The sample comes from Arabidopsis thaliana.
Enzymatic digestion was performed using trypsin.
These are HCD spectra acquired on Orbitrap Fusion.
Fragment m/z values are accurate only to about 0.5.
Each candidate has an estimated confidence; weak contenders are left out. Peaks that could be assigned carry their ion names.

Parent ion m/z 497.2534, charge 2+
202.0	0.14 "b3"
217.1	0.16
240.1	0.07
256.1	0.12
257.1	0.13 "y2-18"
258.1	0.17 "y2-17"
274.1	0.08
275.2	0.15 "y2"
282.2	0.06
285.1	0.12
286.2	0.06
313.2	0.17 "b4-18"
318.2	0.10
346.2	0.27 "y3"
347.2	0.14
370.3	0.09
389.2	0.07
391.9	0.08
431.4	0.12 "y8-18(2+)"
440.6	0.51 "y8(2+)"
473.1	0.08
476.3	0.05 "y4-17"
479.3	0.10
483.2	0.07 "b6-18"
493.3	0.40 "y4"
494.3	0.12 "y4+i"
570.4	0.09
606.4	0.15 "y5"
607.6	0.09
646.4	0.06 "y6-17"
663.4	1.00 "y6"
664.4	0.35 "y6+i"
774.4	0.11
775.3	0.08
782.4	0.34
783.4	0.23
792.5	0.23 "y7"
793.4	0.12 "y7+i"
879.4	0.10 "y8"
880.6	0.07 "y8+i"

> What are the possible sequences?
GGSEGLFAQK
Estimated probability: 0.99

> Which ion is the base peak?
The ion at m/z 663.4 is y6, corresponding to the last 6 residues (GLFAQK), charge 1+.

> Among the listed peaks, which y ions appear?
y2, y3, y4, y5, y6, y7 and y8.

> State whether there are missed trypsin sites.
It has none.